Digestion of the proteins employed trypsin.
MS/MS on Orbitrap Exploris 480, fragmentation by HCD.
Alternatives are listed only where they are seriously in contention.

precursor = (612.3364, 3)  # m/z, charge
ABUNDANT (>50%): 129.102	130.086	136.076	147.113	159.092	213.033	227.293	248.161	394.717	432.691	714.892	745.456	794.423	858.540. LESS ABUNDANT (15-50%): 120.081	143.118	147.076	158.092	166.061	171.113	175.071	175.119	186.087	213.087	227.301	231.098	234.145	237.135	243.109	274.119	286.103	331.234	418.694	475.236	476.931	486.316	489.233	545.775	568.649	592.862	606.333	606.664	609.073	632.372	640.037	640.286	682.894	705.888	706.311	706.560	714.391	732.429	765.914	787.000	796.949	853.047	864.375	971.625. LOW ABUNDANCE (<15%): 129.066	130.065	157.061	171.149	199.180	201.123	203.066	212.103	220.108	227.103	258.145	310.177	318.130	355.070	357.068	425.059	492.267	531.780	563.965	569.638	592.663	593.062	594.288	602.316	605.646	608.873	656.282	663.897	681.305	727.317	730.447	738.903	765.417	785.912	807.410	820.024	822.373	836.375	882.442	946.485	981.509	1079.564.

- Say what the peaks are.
  120.081: Imm-F
129.102: y(1)-H2O
130.086: y(1)-NH3
147.113: y(1)
243.109: b(3)
248.161: y(2)
432.691: b(8)²⁺
486.316: y(8)²⁺
489.233: b(9)²⁺
545.775: b(10)²⁺
602.316: b(11)²⁺
606.333: precursor-H2O³⁺
606.664: precursor-NH3³⁺
632.372: y(5)
656.282: b(6)
663.897: y(11)²⁺
727.317: b(7)
732.429: y(12)²⁺
745.456: y(6)
785.912: b(14)-NH3²⁺
794.423: b(14)²⁺
796.949: y(13)²⁺
836.375: a(8)
858.540: y(7)
864.375: b(8)
971.625: y(8)

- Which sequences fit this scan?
  GGQEHFAHLLILRDTK (confidence 99%)

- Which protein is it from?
  Alpha-1-acid glycoprotein 1 (ORM1, P02763), residues 111 to 126.

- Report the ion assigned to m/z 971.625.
  mz=971.625; ion=y(8); description=the last 8 residues (LLILRDTK), charge 1+